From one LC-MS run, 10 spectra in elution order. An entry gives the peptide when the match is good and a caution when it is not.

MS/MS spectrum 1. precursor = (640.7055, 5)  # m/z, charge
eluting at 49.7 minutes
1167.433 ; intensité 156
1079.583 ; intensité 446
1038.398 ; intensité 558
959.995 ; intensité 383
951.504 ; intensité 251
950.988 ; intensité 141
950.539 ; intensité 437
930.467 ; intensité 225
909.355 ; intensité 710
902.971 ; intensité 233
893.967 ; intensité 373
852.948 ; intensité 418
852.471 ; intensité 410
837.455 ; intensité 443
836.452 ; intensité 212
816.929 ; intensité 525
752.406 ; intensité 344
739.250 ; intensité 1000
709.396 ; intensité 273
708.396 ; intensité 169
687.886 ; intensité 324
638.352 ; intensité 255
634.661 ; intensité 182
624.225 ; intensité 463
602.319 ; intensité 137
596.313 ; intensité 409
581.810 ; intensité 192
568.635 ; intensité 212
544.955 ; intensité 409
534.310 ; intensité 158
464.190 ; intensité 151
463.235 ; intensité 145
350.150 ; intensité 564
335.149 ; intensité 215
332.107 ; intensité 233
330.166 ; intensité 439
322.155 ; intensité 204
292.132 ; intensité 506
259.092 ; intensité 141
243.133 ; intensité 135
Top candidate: KQFVHIASHNIVEEATNLEEGLDC(cam)EC(cam)R selected as M+1
Estimated probability: 99%
Intensity explained: 54%
Bonds covered: 15 of 26
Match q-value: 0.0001
Neutral mass: 3198.491 Da (M+1 peak)
Order not shown by the fragments: K1-N10, G21-L22, C26-R27
Annotated peaks:
1167.433 ; intensité 156 "y9"
1079.583 ; intensité 446 "?"
1038.398 ; intensité 558 "y8"
959.995 ; intensité 383 "b17^2"
951.504 ; intensité 251 "?"
950.988 ; intensité 141 "b17-18^2"
950.539 ; intensité 437 "?"
930.467 ; intensité 225 "?"
909.355 ; intensité 710 "y7"
902.971 ; intensité 233 "b16^2"
893.967 ; intensité 373 "b16-18^2"
852.948 ; intensité 418 "?"
852.471 ; intensité 410 "?"
837.455 ; intensité 443 "?"
836.452 ; intensité 212 "?"
816.929 ; intensité 525 "b14^2"
752.406 ; intensité 344 "b13^2"
739.250 ; intensité 1000 "y5"
709.396 ; intensité 273 "?"
708.396 ; intensité 169 "?"
687.886 ; intensité 324 "b12^2"
638.352 ; intensité 255 "b11^2"
634.661 ; intensité 182 "?"
624.225 ; intensité 463 "y4"
602.319 ; intensité 137 "b16^3"
596.313 ; intensité 409 "?"
581.810 ; intensité 192 "b10^2"
568.635 ; intensité 212 "b15^3"
544.955 ; intensité 409 "b14^3"
534.310 ; intensité 158 "?"
464.190 ; intensité 151 "y3"
463.235 ; intensité 145 "?"
350.150 ; intensité 564 "?"
335.149 ; intensité 215 "y2"
332.107 ; intensité 233 "?"
330.166 ; intensité 439 "?"
322.155 ; intensité 204 "?"
292.132 ; intensité 506 "?"
259.092 ; intensité 141 "internal-EE"
243.133 ; intensité 135 "internal-LE"

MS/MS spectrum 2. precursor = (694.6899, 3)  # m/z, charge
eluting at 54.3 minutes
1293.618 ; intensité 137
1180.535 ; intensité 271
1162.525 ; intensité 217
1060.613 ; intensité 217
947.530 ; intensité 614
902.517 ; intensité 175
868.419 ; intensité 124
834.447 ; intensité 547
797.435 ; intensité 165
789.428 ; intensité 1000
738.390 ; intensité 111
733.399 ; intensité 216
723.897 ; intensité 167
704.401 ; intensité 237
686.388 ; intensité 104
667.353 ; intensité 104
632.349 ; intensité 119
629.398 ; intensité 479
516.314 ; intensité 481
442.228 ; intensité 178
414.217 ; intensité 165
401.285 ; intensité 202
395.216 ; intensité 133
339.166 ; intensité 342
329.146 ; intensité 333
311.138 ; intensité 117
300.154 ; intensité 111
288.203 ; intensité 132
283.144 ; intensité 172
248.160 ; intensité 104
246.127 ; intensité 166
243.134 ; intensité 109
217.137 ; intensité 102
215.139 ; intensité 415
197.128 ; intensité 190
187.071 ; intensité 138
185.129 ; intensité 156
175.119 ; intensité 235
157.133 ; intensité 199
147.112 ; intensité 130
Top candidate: EINMFLEDGTVKPPVYTK selected as M+1
Estimated probability: 85%
Runners-up: EIN(deam)MFLEDGTVKPPVYTK (confidence 5%)
Either deamidation, or the instrument picked a heavier isotope.
Intensity explained: 20%
Bonds covered: 7 of 17
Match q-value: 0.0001
Neutral mass: 2081.048 Da (M+1 peak)
Order not shown by the fragments: E1-I2, N3-M4, E7-K12, P13-Y16
Annotated peaks (top candidate):
1293.618 ; intensité 137 "?"
1180.535 ; intensité 271 "?"
1162.525 ; intensité 217 "?"
1060.613 ; intensité 217 "?"
947.530 ; intensité 614 "?"
902.517 ; intensité 175 "?"
868.419 ; intensité 124 "?"
834.447 ; intensité 547 "?"
797.435 ; intensité 165 "y14^2"
789.428 ; intensité 1000 "?"
738.390 ; intensité 111 "?"
733.399 ; intensité 216 "?"
723.897 ; intensité 167 "y13^2"
704.401 ; intensité 237 "y6"
686.388 ; intensité 104 "y6-18"
667.353 ; intensité 104 "y12^2"
632.349 ; intensité 119 "?"
629.398 ; intensité 479 "?"
516.314 ; intensité 481 "?"
442.228 ; intensité 178 "?"
414.217 ; intensité 165 "?"
401.285 ; intensité 202 "?"
395.216 ; intensité 133 "?"
339.166 ; intensité 342 "b3-18"
329.146 ; intensité 333 "?"
311.138 ; intensité 117 "?"
300.154 ; intensité 111 "?"
288.203 ; intensité 132 "?"
283.144 ; intensité 172 "?"
248.160 ; intensité 104 "y2"
246.127 ; intensité 166 "?"
243.134 ; intensité 109 "b2"
217.137 ; intensité 102 "?"
215.139 ; intensité 415 "a2"
197.128 ; intensité 190 "?"
187.071 ; intensité 138 "?"
185.129 ; intensité 156 "?"
175.119 ; intensité 235 "?"
157.133 ; intensité 199 "?"
147.112 ; intensité 130 "y1"

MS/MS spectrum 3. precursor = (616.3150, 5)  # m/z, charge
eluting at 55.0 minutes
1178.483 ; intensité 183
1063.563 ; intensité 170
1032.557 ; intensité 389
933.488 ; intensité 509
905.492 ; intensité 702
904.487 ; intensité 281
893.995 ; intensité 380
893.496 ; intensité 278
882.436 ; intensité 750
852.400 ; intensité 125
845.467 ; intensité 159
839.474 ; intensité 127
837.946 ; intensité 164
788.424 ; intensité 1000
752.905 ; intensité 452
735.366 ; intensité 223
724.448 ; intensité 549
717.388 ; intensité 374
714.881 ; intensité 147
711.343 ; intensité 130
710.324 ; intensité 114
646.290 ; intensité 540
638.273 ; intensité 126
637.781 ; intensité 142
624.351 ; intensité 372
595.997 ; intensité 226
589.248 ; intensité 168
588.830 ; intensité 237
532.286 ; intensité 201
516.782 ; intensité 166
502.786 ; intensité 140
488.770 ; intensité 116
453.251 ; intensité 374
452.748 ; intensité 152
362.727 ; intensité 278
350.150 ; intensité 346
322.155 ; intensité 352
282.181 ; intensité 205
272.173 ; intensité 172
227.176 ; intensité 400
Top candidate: IGDSTAHFGYQNPLAAWALSHDPNLKPR selected as M+1
Estimated probability: 90%
Intensity explained: 49%
Bonds covered: 11 of 27
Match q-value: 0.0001
Neutral mass: 3076.539 Da (M+1 peak)
Order not shown by the fragments: I1-N12, P13-L14, P23-K26, P27-R28
Annotated peaks:
1178.483 ; intensité 183 "?"
1063.563 ; intensité 170 "y9"
1032.557 ; intensité 389 "?"
933.488 ; intensité 509 "?"
905.492 ; intensité 702 "?"
904.487 ; intensité 281 "?"
893.995 ; intensité 380 "y16^2 iso1"
893.496 ; intensité 278 "y16^2"
882.436 ; intensité 750 "?"
852.400 ; intensité 125 "?"
845.467 ; intensité 159 "?"
839.474 ; intensité 127 "y7"
837.946 ; intensité 164 "?"
788.424 ; intensité 1000 "y14^2"
752.905 ; intensité 452 "y13^2"
735.366 ; intensité 223 "?"
724.448 ; intensité 549 "y6"
717.388 ; intensité 374 "y12^2"
714.881 ; intensité 147 "?"
711.343 ; intensité 130 "?"
710.324 ; intensité 114 "?"
646.290 ; intensité 540 "b12^2"
638.273 ; intensité 126 "?"
637.781 ; intensité 142 "b12-17^2"
624.351 ; intensité 372 "y11^2"
595.997 ; intensité 226 "y16^3"
589.248 ; intensité 168 "?"
588.830 ; intensité 237 "y10^2"
532.286 ; intensité 201 "y9^2"
516.782 ; intensité 166 "?"
502.786 ; intensité 140 "?"
488.770 ; intensité 116 "y8^2"
453.251 ; intensité 374 "?"
452.748 ; intensité 152 "?"
362.727 ; intensité 278 "y6^2"
350.150 ; intensité 346 "?"
322.155 ; intensité 352 "?"
282.181 ; intensité 205 "internal-PLA"
272.173 ; intensité 172 "y2"
227.176 ; intensité 400 "?"

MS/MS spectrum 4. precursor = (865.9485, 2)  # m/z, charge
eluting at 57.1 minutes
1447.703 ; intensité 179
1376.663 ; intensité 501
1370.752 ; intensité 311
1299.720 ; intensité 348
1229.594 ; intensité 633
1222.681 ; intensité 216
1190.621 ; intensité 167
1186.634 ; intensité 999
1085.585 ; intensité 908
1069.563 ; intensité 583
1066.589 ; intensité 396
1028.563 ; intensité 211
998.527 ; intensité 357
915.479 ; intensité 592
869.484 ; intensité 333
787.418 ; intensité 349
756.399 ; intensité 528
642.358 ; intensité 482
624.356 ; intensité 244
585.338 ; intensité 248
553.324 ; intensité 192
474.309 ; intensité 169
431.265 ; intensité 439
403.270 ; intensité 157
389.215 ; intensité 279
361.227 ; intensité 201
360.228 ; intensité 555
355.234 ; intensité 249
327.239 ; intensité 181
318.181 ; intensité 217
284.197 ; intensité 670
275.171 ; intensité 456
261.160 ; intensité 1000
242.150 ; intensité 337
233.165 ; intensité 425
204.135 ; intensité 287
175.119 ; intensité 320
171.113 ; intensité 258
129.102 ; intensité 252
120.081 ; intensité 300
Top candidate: IGLAFC(cam)AEINGPNVAGK
Estimated probability: 99%
Intensity explained: 46%
Bonds covered: 12 of 16
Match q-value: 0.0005
Neutral mass: 1729.882 Da
Order not shown by the fragments: I1-G2, P12-V14, G16-K17
Annotated peaks:
1447.703 ; intensité 179 "y14"
1376.663 ; intensité 501 "y13"
1370.752 ; intensité 311 "?"
1299.720 ; intensité 348 "?"
1229.594 ; intensité 633 "y12"
1222.681 ; intensité 216 "?"
1190.621 ; intensité 167 "?"
1186.634 ; intensité 999 "?"
1085.585 ; intensité 908 "?"
1069.563 ; intensité 583 "y11"
1066.589 ; intensité 396 "?"
1028.563 ; intensité 211 "?"
998.527 ; intensité 357 "y10"
915.479 ; intensité 592 "?"
869.484 ; intensité 333 "y9"
787.418 ; intensité 349 "?"
756.399 ; intensité 528 "y8"
642.358 ; intensité 482 "y7"
624.356 ; intensité 244 "?"
585.338 ; intensité 248 "y6"
553.324 ; intensité 192 "?"
474.309 ; intensité 169 "?"
431.265 ; intensité 439 "?"
403.270 ; intensité 157 "?"
389.215 ; intensité 279 "internal-GLAF"
361.227 ; intensité 201 "?"
360.228 ; intensité 555 "?"
355.234 ; intensité 249 "b4"
327.239 ; intensité 181 "a4"
318.181 ; intensité 217 "?"
284.197 ; intensité 670 "b3"
275.171 ; intensité 456 "y3"
261.160 ; intensité 1000 "?"
242.150 ; intensité 337 "internal-GLA"
233.165 ; intensité 425 "?"
204.135 ; intensité 287 "y2"
175.119 ; intensité 320 "?"
171.113 ; intensité 258 "b2"
129.102 ; intensité 252 "y1-18"
120.081 ; intensité 300 "imm F"

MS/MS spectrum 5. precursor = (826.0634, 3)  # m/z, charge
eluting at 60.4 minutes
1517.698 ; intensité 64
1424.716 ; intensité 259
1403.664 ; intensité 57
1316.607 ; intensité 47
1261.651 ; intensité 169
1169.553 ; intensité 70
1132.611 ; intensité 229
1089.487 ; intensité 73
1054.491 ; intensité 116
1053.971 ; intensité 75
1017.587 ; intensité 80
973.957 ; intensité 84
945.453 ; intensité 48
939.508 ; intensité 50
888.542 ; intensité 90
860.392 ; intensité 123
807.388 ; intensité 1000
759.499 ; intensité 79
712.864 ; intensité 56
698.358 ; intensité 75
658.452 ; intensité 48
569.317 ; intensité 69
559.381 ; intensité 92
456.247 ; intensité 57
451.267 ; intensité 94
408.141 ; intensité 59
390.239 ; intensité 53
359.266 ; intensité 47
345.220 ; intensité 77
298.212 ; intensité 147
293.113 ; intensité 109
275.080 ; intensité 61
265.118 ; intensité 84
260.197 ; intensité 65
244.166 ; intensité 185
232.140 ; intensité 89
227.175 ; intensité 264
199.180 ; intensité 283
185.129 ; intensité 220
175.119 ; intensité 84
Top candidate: LALAC(cam)GGIAMNSFDDLQESHLGR selected as M+1
Estimated probability: 99%
Intensity explained: 29%
Bonds covered: 15 of 22
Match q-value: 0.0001
Neutral mass: 2475.168 Da (M+1 peak)
Order not shown by the fragments: L1-A2, G7-I8, A9-M10, S12-F13, L16-Q17, S19-H20
Annotated peaks:
1517.698 ; intensité 64 "y13"
1424.716 ; intensité 259 "?"
1403.664 ; intensité 57 "y12"
1316.607 ; intensité 47 "?"
1261.651 ; intensité 169 "?"
1169.553 ; intensité 70 "y10"
1132.611 ; intensité 229 "?"
1089.487 ; intensité 73 "y20^2"
1054.491 ; intensité 116 "?"
1053.971 ; intensité 75 "y19^2"
1017.587 ; intensité 80 "?"
973.957 ; intensité 84 "y18^2"
945.453 ; intensité 48 "y17^2"
939.508 ; intensité 50 "y8"
888.542 ; intensité 90 "?"
860.392 ; intensité 123 "y15^2"
807.388 ; intensité 1000 "?"
759.499 ; intensité 79 "?"
712.864 ; intensité 56 "?"
698.358 ; intensité 75 "y6"
658.452 ; intensité 48 "?"
569.317 ; intensité 69 "y5"
559.381 ; intensité 92 "?"
456.247 ; intensité 57 "?"
451.267 ; intensité 94 "?"
408.141 ; intensité 59 "?"
390.239 ; intensité 53 "?"
359.266 ; intensité 47 "?"
345.220 ; intensité 77 "y3"
298.212 ; intensité 147 "b3"
293.113 ; intensité 109 "?"
275.080 ; intensité 61 "internal-C(cam)GG"
265.118 ; intensité 84 "?"
260.197 ; intensité 65 "?"
244.166 ; intensité 185 "?"
232.140 ; intensité 89 "y2"
227.175 ; intensité 264 "?"
199.180 ; intensité 283 "?"
185.129 ; intensité 220 "b2"
175.119 ; intensité 84 "y1"

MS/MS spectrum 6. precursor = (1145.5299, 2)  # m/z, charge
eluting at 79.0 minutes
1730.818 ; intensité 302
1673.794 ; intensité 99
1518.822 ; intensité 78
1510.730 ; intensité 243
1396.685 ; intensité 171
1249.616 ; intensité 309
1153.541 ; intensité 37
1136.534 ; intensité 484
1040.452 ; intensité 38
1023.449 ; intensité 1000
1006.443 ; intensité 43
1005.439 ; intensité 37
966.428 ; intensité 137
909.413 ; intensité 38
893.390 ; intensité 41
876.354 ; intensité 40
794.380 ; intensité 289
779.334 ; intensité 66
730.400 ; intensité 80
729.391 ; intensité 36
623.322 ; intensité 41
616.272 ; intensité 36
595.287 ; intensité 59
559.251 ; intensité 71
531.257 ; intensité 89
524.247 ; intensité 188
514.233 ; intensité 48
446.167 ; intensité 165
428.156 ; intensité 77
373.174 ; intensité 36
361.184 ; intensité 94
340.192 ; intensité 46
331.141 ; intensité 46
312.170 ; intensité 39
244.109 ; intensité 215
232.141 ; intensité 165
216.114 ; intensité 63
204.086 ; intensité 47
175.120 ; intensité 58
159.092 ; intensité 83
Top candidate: GWSDIGYNFLIGGDGNVYEGR selected as M+1
Estimated probability: 99%
Intensity explained: 91%
Bonds covered: 18 of 20
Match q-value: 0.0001
Neutral mass: 2289.045 Da (M+1 peak)
Order not shown by the fragments: G1-W2, G15-N16
Annotated peaks:
1730.818 ; intensité 302 "y16"
1673.794 ; intensité 99 "y15"
1518.822 ; intensité 78 "?"
1510.730 ; intensité 243 "y14"
1396.685 ; intensité 171 "y13"
1249.616 ; intensité 309 "y12"
1153.541 ; intensité 37 "b10"
1136.534 ; intensité 484 "y11"
1040.452 ; intensité 38 "b9"
1023.449 ; intensité 1000 "y10"
1006.443 ; intensité 43 "y10-18 iso1"
1005.439 ; intensité 37 "y10-18"
966.428 ; intensité 137 "y9"
909.413 ; intensité 38 "y8"
893.390 ; intensité 41 "?"
876.354 ; intensité 40 "b8-17"
794.380 ; intensité 289 "y7"
779.334 ; intensité 66 "b7"
730.400 ; intensité 80 "?"
729.391 ; intensité 36 "?"
623.322 ; intensité 41 "y5"
616.272 ; intensité 36 "b6"
595.287 ; intensité 59 "?"
559.251 ; intensité 71 "b5"
531.257 ; intensité 89 "a5"
524.247 ; intensité 188 "y4"
514.233 ; intensité 48 "?"
446.167 ; intensité 165 "b4"
428.156 ; intensité 77 "b4-18"
373.174 ; intensité 36 "internal-SDIG"
361.184 ; intensité 94 "y3"
340.192 ; intensité 46 "?"
331.141 ; intensité 46 "b3"
312.170 ; intensité 39 "?"
244.109 ; intensité 215 "b2"
232.141 ; intensité 165 "y2"
216.114 ; intensité 63 "a2"
204.086 ; intensité 47 "?"
175.120 ; intensité 58 "y1"
159.092 ; intensité 83 "imm W"

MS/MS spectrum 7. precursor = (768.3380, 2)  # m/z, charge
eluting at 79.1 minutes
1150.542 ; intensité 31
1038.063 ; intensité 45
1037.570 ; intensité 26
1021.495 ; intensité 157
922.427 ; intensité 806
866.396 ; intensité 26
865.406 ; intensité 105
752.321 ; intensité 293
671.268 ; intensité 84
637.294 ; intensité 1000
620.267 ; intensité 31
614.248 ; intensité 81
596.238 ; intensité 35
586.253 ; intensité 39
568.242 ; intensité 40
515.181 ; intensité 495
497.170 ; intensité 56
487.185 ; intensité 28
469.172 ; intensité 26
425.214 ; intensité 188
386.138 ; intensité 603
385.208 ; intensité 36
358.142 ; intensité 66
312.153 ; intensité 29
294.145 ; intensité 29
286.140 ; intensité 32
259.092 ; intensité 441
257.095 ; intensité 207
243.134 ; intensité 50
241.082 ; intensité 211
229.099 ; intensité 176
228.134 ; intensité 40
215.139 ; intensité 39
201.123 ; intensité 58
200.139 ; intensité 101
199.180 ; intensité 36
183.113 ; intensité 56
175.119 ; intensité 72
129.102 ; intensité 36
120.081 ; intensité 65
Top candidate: C(pyrocam)LEEVGLDPDSYR
Estimated probability: 75%
Neutral mass: 1534.661 Da
Annotated peaks:
1150.542 ; intensité 31 "y10"
1038.063 ; intensité 45 "?"
1037.570 ; intensité 26 "?"
1021.495 ; intensité 157 "y9"
922.427 ; intensité 806 "y8"
866.396 ; intensité 26 "?"
865.406 ; intensité 105 "y7"
752.321 ; intensité 293 "y6"
671.268 ; intensité 84 "b6"
637.294 ; intensité 1000 "y5"
620.267 ; intensité 31 "y5-17"
614.248 ; intensité 81 "b5"
596.238 ; intensité 35 "b5-18"
586.253 ; intensité 39 "a5"
568.242 ; intensité 40 "?"
515.181 ; intensité 495 "b4"
497.170 ; intensité 56 "b4-18"
487.185 ; intensité 28 "a4"
469.172 ; intensité 26 "?"
425.214 ; intensité 188 "y3"
386.138 ; intensité 603 "b3"
385.208 ; intensité 36 "internal-VGLD"
358.142 ; intensité 66 "a3"
312.153 ; intensité 29 "?"
294.145 ; intensité 29 "?"
286.140 ; intensité 32 "internal-EVG"
259.092 ; intensité 441 "internal-EE"
257.095 ; intensité 207 "b2"
243.134 ; intensité 50 "internal-LE"
241.082 ; intensité 211 "internal-EE-18"
229.099 ; intensité 176 "a2"
228.134 ; intensité 40 "?"
215.139 ; intensité 39 "internal-LE-28"
201.123 ; intensité 58 "?"
200.139 ; intensité 101 "?"
199.180 ; intensité 36 "?"
183.113 ; intensité 56 "?"
175.119 ; intensité 72 "y1"
129.102 ; intensité 36 "?"
120.081 ; intensité 65 "?"

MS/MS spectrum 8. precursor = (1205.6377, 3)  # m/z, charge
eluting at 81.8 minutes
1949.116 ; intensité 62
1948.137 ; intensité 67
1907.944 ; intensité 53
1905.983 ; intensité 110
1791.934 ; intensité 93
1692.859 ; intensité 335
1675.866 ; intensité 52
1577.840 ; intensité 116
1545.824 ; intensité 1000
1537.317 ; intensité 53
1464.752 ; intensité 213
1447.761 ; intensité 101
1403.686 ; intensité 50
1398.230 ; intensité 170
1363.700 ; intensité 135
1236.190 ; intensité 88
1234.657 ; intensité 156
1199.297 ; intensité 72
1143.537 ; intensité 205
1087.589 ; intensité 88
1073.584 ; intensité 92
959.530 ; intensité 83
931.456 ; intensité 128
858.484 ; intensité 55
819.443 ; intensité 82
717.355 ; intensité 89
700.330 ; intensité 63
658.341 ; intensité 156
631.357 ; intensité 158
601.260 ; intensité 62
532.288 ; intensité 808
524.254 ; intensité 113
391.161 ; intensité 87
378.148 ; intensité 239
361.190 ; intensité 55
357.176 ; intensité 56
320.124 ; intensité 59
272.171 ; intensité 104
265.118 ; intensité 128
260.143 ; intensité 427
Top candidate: YTMKPVVSELENLLQRPIVFLPDC(cam)IGPEVEK selected as M+1
Estimated probability: 90%
Intensity explained: 51%
Bonds covered: 9 of 30
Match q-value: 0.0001
Neutral mass: 3613.891 Da (M+1 peak)
Order not shown by the fragments: Y1-T2, P5-V6, S8-V19, F20-L21, P22-D23, C24-I25, G26-K31
Annotated peaks:
1949.116 ; intensité 62 "?"
1948.137 ; intensité 67 "?"
1907.944 ; intensité 53 "?"
1905.983 ; intensité 110 "?"
1791.934 ; intensité 93 "?"
1692.859 ; intensité 335 "?"
1675.866 ; intensité 52 "?"
1577.840 ; intensité 116 "?"
1545.824 ; intensité 1000 "y27^2"
1537.317 ; intensité 53 "y27-17^2"
1464.752 ; intensité 213 "?"
1447.761 ; intensité 101 "y25^2"
1403.686 ; intensité 50 "y12"
1398.230 ; intensité 170 "y24^2"
1363.700 ; intensité 135 "?"
1236.190 ; intensité 88 "b21^2"
1234.657 ; intensité 156 "?"
1199.297 ; intensité 72 "parent-18^3"
1143.537 ; intensité 205 "y10"
1087.589 ; intensité 88 "?"
1073.584 ; intensité 92 "y28^3"
959.530 ; intensité 83 "?"
931.456 ; intensité 128 "y8"
858.484 ; intensité 55 "?"
819.443 ; intensité 82 "b7"
717.355 ; intensité 89 "?"
700.330 ; intensité 63 "?"
658.341 ; intensité 156 "y6"
631.357 ; intensité 158 "?"
601.260 ; intensité 62 "?"
532.288 ; intensité 808 "?"
524.254 ; intensité 113 "b4"
391.161 ; intensité 87 "?"
378.148 ; intensité 239 "b3-18"
361.190 ; intensité 55 "internal-TMK"
357.176 ; intensité 56 "internal-LEN"
320.124 ; intensité 59 "?"
272.171 ; intensité 104 "?"
265.118 ; intensité 128 "b2"
260.143 ; intensité 427 "internal-MK"

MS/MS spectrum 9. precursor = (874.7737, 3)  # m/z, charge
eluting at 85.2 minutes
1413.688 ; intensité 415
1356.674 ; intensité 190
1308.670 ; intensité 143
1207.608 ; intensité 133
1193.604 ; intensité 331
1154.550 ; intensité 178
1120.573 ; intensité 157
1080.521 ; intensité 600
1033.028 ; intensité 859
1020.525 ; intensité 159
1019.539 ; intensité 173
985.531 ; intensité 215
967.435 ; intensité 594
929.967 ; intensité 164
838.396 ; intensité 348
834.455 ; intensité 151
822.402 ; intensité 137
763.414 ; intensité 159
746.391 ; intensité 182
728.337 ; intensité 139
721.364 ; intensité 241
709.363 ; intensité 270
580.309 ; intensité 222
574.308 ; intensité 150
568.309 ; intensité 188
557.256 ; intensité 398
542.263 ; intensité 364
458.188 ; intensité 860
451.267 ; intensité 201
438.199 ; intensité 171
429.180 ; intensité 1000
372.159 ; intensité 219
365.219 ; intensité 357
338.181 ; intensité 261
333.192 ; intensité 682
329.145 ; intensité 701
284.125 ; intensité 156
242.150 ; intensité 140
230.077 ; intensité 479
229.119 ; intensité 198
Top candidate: NDVEVPPAVSSLGYLLEEEELYR selected as M+1
Estimated probability: 99%
Intensity explained: 56%
Bonds covered: 14 of 22
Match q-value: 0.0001
Neutral mass: 2621.299 Da (M+1 peak)
Order not shown by the fragments: N1-D2, P6-A8, V9-L12, Y22-R23
Annotated peaks:
1413.688 ; intensité 415 "y11"
1356.674 ; intensité 190 "y10"
1308.670 ; intensité 143 "?"
1207.608 ; intensité 133 "?"
1193.604 ; intensité 331 "y9"
1154.550 ; intensité 178 "?"
1120.573 ; intensité 157 "?"
1080.521 ; intensité 600 "y8"
1033.028 ; intensité 859 "y18^2"
1020.525 ; intensité 159 "?"
1019.539 ; intensité 173 "?"
985.531 ; intensité 215 "?"
967.435 ; intensité 594 "y7"
929.967 ; intensité 164 "?"
838.396 ; intensité 348 "y6"
834.455 ; intensité 151 "?"
822.402 ; intensité 137 "b8"
763.414 ; intensité 159 "?"
746.391 ; intensité 182 "?"
728.337 ; intensité 139 "?"
721.364 ; intensité 241 "?"
709.363 ; intensité 270 "?"
580.309 ; intensité 222 "y4"
574.308 ; intensité 150 "?"
568.309 ; intensité 188 "?"
557.256 ; intensité 398 "b5"
542.263 ; intensité 364 "?"
458.188 ; intensité 860 "b4"
451.267 ; intensité 201 "y3"
438.199 ; intensité 171 "?"
429.180 ; intensité 1000 "?"
372.159 ; intensité 219 "?"
365.219 ; intensité 357 "internal-VPPA"
338.181 ; intensité 261 "y2"
333.192 ; intensité 682 "?"
329.145 ; intensité 701 "b3"
284.125 ; intensité 156 "?"
242.150 ; intensité 140 "?"
230.077 ; intensité 479 "b2"
229.119 ; intensité 198 "internal-VE"

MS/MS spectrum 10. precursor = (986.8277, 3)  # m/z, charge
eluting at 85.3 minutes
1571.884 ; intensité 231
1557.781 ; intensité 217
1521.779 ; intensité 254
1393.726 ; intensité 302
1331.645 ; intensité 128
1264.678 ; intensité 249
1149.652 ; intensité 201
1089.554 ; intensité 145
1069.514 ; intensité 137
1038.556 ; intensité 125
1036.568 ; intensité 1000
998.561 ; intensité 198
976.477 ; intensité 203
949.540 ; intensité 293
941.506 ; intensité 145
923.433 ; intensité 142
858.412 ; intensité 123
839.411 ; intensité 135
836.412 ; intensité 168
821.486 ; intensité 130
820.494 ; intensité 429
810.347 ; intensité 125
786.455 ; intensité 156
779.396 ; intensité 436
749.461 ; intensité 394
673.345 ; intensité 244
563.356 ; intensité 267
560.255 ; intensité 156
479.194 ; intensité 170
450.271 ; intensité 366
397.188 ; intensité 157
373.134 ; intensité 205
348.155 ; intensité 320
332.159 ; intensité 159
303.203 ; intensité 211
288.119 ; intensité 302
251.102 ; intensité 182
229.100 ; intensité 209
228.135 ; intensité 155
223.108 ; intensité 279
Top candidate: SYPMPAYINAGATVQEDISEASVIFGVK selected as M+1
Estimated probability: 98%
Intensity explained: 69%
Bonds covered: 16 of 27
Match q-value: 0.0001
Neutral mass: 2957.461 Da (M+1 peak)
Order not shown by the fragments: S1-Y2, P5-Y7, N9-V14, S22-V23, G26-K28
Annotated peaks:
1571.884 ; intensité 231 "?"
1557.781 ; intensité 217 "?"
1521.779 ; intensité 254 "y14"
1393.726 ; intensité 302 "y13"
1331.645 ; intensité 128 "?"
1264.678 ; intensité 249 "y12"
1149.652 ; intensité 201 "y11"
1089.554 ; intensité 145 "?"
1069.514 ; intensité 137 "?"
1038.556 ; intensité 125 "?"
1036.568 ; intensité 1000 "y10"
998.561 ; intensité 198 "?"
976.477 ; intensité 203 "?"
949.540 ; intensité 293 "y9"
941.506 ; intensité 145 "?"
923.433 ; intensité 142 "b8"
858.412 ; intensité 123 "?"
839.411 ; intensité 135 "?"
836.412 ; intensité 168 "?"
821.486 ; intensité 130 "?"
820.494 ; intensité 429 "y8"
810.347 ; intensité 125 "b7"
786.455 ; intensité 156 "?"
779.396 ; intensité 436 "?"
749.461 ; intensité 394 "y7"
673.345 ; intensité 244 "?"
563.356 ; intensité 267 "y5"
560.255 ; intensité 156 "internal-PMPAY"
479.194 ; intensité 170 "b4"
450.271 ; intensité 366 "y4"
397.188 ; intensité 157 "internal-PMPA"
373.134 ; intensité 205 "internal-QED"
348.155 ; intensité 320 "b3"
332.159 ; intensité 159 "internal-PAY"
303.203 ; intensité 211 "y3"
288.119 ; intensité 302 "internal-SEA"
251.102 ; intensité 182 "b2"
229.100 ; intensité 209 "internal-PM"
228.135 ; intensité 155 "internal-IN"
223.108 ; intensité 279 "a2"

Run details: Sample organism: Psylliodes chrysocephalus. Experimental condition: material: whole body, adult females (pool of 4). The protease here was trypsin. Mass spectrometer: Q Exactive. Fragmentation method: HCD.